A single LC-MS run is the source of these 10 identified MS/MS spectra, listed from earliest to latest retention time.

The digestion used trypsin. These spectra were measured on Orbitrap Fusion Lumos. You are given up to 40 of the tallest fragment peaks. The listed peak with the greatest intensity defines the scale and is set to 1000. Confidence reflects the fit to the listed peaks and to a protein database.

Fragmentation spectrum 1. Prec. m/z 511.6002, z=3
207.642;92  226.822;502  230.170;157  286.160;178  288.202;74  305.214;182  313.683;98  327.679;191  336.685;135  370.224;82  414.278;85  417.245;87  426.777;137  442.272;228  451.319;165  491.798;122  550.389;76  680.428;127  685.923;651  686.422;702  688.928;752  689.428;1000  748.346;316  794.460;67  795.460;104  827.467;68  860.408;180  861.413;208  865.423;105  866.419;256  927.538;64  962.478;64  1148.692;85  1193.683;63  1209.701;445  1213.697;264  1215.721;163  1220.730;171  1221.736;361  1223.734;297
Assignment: [TMTpro]-HETISEDELR 0.90
Labelled peaks:
286.16	b2^2
288.20	y2
305.21	whole tag
327.68	b3-18^2
336.69	b3^2
414.28	a1
417.25	y3
442.27	b1
748.35	y6
962.48	y8

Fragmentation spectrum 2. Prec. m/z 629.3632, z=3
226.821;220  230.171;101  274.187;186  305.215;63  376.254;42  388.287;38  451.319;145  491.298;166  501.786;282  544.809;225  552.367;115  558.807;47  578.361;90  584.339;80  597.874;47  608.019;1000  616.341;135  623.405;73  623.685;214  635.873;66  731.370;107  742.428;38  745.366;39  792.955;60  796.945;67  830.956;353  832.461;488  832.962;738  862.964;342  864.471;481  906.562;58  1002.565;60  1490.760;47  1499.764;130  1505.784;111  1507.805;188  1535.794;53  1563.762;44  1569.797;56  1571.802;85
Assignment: [TMTpro]-RFK[TMTpro]DDVNEVR 0.90
Labelled peaks:
274.19	y2
305.22	whole tag
578.36	b4^2
616.34	y5
623.69	parent-17^3
635.87	b5^2
731.37	y6
742.43	b7^2

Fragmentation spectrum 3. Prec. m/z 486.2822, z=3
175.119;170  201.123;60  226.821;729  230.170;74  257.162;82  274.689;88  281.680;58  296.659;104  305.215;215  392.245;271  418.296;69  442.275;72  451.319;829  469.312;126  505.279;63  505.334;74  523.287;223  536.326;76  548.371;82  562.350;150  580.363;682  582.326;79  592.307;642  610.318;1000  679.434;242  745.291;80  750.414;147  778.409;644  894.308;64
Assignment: [TMTpro]-SMSPAVEK[TMTpro] 0.99
Labelled peaks:
281.68	y2-18^2
305.22	whole tag
392.25	b1
451.32	y1
505.28	b2-18
523.29	b2
562.35	y2-18
580.36	y2
582.33	a3
592.31	b3-18
610.32	b3
679.43	y3
750.41	a5
778.41	b5

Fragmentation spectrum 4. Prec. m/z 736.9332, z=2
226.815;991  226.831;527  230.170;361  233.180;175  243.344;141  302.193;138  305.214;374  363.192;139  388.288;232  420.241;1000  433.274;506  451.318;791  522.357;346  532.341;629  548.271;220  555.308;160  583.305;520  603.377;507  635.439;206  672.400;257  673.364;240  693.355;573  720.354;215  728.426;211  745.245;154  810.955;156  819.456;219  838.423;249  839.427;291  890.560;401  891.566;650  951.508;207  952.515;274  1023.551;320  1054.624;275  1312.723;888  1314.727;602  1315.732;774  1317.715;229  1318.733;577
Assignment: [TMTpro]-DYPSALAK[TMTpro] 0.99
Labelled peaks:
305.21	whole tag
420.24	b1
451.32	y1
522.36	y2
555.31	a2
583.31	b2
635.44	y3
838.42	b5
890.56	y6
951.51	b6

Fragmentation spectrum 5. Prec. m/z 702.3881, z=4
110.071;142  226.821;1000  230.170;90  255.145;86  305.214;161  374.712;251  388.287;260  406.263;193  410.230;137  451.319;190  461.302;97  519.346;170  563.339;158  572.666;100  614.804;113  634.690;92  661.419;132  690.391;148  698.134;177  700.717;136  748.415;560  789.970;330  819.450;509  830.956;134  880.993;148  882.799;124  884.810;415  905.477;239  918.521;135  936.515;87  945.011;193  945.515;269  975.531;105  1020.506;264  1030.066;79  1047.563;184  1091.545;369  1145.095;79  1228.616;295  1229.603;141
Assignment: [TMTpro]-TLNDAVEVK[TMTpro]HADNTLTFGPR 0.99
Labelled peaks:
110.07	imm. H
255.15	y2-17
305.21	whole tag
406.26	b1
519.35	b2
572.67	b10^3
614.80	y11^2
634.69	b12^3
661.42	internal EVK[TMTpro]
690.39	y6
698.13	parent-17^4
748.42	b4
789.97	b9^2
819.45	b5
830.96	y12^2
905.48	y8
918.52	b6
945.01	y14^2
945.52	y14^2+i
1020.51	y9
1030.07	y16^2
1047.56	b7
1091.55	y10
1228.62	y11

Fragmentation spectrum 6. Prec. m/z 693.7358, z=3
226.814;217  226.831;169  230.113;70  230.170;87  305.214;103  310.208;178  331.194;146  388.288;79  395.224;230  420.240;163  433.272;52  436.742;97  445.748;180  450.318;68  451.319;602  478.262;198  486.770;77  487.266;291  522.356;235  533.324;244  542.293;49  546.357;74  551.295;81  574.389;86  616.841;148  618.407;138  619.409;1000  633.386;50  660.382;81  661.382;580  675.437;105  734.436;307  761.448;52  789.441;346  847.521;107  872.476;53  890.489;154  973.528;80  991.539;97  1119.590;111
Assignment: [TMTpro]-DLQQTTQLLDPAK[TMTpro] 0.99
Labelled peaks:
230.11	internal QT
305.21	whole tag
310.21	y3^2
420.24	b1
451.32	y1
522.36	y2
533.32	b2
619.41	y3
633.39	a3
661.38	b3
734.44	y4
761.45	a4
789.44	b4
847.52	y5
872.48	b5-18
890.49	b5
973.53	b6-18
991.54	b6
1119.59	b7

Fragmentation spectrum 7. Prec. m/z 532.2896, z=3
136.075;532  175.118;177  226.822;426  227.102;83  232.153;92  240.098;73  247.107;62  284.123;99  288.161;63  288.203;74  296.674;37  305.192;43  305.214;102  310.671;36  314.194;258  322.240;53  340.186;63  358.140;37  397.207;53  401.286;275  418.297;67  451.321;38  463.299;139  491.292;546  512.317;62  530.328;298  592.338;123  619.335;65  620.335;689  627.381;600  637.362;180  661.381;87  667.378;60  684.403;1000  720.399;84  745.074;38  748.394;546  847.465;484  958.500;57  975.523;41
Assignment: [TMTpro]-WEQYGPELLR 0.99
Labelled peaks:
136.08	imm. Y
175.12	y1
227.10	internal PE
284.12	internal GPE
288.20	y2
305.19	y5-18^2
305.21	whole tag
314.19	y5^2
340.19	internal PEL
397.21	internal GPEL
401.29	y3
463.30	a1
491.29	b1
512.32	y4-18
530.33	y4
592.34	a2
620.34	b2
627.38	y5
667.38	y6-17
684.40	y6
720.40	a3
748.39	b3
847.47	y7
958.50	y8-17
975.52	y8

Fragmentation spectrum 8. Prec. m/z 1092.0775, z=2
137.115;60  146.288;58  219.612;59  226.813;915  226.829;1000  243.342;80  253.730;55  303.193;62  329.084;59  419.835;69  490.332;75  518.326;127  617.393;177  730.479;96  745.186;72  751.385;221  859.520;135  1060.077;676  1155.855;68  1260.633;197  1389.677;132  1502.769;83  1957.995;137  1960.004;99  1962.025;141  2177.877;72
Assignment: [TMTpro]-GGVVIEPM[Oxidation]LTDQWYVR 0.90
Labelled peaks:
490.33	a3
518.33	b3
617.39	b4
730.48	b5
751.39	y5
859.52	b6
1060.08	parent-64^2
1260.63	y10-64
1389.68	y11-64
1502.77	y12-64

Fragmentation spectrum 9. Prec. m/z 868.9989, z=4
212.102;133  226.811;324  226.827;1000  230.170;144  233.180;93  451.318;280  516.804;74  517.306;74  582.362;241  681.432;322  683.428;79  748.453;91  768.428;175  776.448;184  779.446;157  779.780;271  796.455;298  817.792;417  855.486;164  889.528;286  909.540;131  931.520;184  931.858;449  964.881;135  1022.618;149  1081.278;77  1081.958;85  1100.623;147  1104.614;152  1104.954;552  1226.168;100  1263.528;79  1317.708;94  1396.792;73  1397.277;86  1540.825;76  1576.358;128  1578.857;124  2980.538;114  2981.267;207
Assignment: [TMTpro]-SLLREEIEGSGILSK[TMTpro]DDIIDVMK[TMTpro] 0.90
Labelled peaks:
451.32	y1
516.80	b6^2
517.31	b6^2+i
582.36	y2
681.43	y3
748.45	internal LSK[TMTpro]D
776.45	internal K[TMTpro]DDI
779.45	b16^3
779.78	b16^3+i
796.46	y4
817.79	b17^3
855.49	b18^3
909.54	y5
931.52	b20^3
931.86	b20^3+i
1022.62	y6
1226.17	b17^2
1396.79	b20^2

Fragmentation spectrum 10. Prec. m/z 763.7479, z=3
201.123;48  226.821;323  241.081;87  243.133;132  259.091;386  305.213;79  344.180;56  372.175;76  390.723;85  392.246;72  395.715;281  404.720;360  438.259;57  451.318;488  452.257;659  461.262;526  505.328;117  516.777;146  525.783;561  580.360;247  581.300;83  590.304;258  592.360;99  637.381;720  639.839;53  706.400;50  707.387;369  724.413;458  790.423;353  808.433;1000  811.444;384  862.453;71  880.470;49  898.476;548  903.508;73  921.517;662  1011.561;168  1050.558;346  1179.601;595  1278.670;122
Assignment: [TMTpro]-SLSDTLEEVLSSSGEK[TMTpro] 0.99
Labelled peaks:
201.12	internal LS
241.08	internal EE-18
243.13	internal LE
259.09	internal EE
305.21	whole tag
344.18	internal TLE
372.18	internal LEE
392.25	b1
451.32	y1
505.33	b2
580.36	y2
592.36	b3
637.38	y3
706.40	y4-18
707.39	b4
724.41	y4
790.42	b5-18
808.43	b5
811.44	y5
880.47	y6-18
898.48	y6
903.51	b6-18
921.52	b6
1011.56	y7
1050.56	b7
1179.60	b8
1278.67	b9